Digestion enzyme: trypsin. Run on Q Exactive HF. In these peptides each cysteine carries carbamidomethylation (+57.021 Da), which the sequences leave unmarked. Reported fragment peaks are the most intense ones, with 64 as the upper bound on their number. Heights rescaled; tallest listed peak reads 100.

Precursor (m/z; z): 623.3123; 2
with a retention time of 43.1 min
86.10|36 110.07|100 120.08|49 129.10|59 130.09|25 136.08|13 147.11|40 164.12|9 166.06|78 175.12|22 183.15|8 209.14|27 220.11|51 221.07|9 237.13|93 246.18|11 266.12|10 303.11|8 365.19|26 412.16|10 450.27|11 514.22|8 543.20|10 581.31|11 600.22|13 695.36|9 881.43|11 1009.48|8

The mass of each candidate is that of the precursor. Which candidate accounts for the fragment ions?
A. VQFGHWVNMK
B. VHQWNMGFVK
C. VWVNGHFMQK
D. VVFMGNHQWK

Which one? B, VHQWNMGFVK. Matched b and y ion counts: 1 for A, 9 for B, 1 for C and 1 for D.

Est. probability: 99%
Peak annotations:
147.11: y1 +K
246.18: y2 +V
450.27: y4 +GF
581.31: y5 +M
695.36: y6 +N
881.43: y7 +W
1009.48: y8 +Q
237.13: b2 +VH
365.19: b3 +Q
129.10: y1-H2O
130.09: y1-NH3
209.14: a2
266.12: internal HQ
303.11: internal NMG
110.07: imm. H
120.08: imm. F